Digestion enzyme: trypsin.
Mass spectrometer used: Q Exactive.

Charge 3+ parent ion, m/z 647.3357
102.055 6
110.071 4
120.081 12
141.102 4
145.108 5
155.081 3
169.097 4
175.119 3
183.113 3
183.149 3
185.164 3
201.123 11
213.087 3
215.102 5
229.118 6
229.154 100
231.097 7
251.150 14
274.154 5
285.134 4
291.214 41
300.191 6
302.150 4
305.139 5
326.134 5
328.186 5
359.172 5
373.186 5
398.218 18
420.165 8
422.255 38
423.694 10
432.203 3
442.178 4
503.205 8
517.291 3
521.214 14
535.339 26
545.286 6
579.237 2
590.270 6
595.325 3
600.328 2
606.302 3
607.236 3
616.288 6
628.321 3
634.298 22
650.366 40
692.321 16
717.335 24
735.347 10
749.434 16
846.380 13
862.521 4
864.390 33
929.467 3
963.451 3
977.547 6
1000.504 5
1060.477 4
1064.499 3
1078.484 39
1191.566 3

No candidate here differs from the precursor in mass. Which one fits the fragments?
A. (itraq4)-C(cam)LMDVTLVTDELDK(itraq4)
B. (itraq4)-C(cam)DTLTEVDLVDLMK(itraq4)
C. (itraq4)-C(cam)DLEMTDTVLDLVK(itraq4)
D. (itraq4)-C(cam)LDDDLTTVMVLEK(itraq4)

B

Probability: 99%
Assigned peaks:
| m/z | ion |
|---|---|
| 102.055 | immonium E |
| 145.108 | cleaved tag |
| 201.123 | int EV-CO |
| 213.087 | int TE-H2O |
| 215.102 | int VD |
| 229.118 | int EV |
| 231.097 | int TE |
| 291.214 | y_1 |
| 305.139 | b_1 |
| 328.186 | int VDL |
| 420.165 | b_2 |
| 422.255 | y_2 |
| 503.205 | b_3-H2O |
| 521.214 | b_3 |
| 535.339 | y_3 |
| 606.302 | a_4 |
| 616.288 | b_4-H2O |
| 634.298 | b_4 |
| 650.366 | y_4 |
| 717.335 | b_5-H2O |
| 735.347 | b_5 |
| 749.434 | y_5 |
| 846.380 | b_6-H2O |
| 862.521 | y_6 |
| 864.390 | b_6 |
| 963.451 | b_7 |
| 977.547 | y_7 |
| 1060.477 | b_8-H2O |
| 1078.484 | b_8 |
| 1191.566 | b_9 |